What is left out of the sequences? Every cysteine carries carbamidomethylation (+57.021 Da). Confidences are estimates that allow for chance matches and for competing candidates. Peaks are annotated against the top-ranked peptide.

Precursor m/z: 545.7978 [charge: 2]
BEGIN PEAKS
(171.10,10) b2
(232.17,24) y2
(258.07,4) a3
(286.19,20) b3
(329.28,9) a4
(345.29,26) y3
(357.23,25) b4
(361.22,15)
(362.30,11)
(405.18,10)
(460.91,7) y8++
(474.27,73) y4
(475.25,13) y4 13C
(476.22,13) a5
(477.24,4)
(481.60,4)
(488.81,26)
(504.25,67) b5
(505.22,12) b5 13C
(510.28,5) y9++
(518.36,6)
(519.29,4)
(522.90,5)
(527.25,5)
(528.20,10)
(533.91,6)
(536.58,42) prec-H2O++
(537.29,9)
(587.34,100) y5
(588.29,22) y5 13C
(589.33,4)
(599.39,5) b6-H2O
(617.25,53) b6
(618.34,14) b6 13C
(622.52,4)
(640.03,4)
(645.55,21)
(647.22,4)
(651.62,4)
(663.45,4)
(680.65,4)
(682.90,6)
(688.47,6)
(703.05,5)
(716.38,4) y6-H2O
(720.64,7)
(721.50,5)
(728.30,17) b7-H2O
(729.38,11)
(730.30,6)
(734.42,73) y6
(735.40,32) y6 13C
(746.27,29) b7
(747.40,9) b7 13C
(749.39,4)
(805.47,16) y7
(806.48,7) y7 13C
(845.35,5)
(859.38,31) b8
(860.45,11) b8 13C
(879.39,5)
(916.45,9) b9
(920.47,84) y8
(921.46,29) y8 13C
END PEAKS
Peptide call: AVDAFIEIGR
Reliability: 99%
Next best: none close
Mods: none
Theoretical neutral mass: 1089.5819 Da
Precursor mass error: -0.7 ppm
Backbone bonds with an ion: 9 of 9
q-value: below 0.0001
Measured neutral mass: 1089.581 Da
Order not shown by the fragments: none

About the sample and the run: This sample is of Magallana gigas origin. Experimental condition: material: gill mitochondria; extract: phosphoprotein-enriched mitochondrial proteins. Protease used: trypsin. Fragment m/z values are accurate only to about 0.5.